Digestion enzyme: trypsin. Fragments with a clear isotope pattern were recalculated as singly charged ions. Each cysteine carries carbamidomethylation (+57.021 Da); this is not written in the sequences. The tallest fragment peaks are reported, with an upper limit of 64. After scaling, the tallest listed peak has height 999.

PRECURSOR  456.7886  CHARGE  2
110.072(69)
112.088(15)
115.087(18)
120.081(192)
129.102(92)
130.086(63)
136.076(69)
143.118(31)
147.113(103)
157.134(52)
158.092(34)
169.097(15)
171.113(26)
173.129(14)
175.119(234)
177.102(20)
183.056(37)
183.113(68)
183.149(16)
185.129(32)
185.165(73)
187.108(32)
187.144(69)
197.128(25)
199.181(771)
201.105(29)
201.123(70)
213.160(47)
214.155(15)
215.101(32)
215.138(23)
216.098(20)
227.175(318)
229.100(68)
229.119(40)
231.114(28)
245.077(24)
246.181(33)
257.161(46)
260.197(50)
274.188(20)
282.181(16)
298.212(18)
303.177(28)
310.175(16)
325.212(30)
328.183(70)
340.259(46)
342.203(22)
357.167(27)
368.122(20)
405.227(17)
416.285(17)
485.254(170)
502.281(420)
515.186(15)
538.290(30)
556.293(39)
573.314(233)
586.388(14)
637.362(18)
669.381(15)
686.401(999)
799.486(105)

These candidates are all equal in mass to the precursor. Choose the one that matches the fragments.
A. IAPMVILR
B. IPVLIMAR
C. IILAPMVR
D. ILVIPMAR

Option C. Matched b and y fragment ions: 4 for A, 2 for B, 9 for C and 4 for D.

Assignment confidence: very strong
Labelled peaks: immonium R-NH3 (112.09) | LA-CO internal (157.13) | y1-NH3 (158.09) | AP internal (169.10) | y1 (175.12) | LA internal (185.13) | a2 (199.18) | PM-CO internal (201.11) | b2 (227.18) | PM internal (229.10) | MV internal (231.11) | y2-NH3 (257.16) | y2 (274.19) | LAP internal (282.18) | ILA internal (298.21) | b3 (340.26) | y3 (405.23) | y4-NH3 (485.25) | y4 (502.28) | y5-NH3 (556.29) | y5 (573.31) | y6-NH3 (669.38) | y6 (686.40) | y7 (799.49)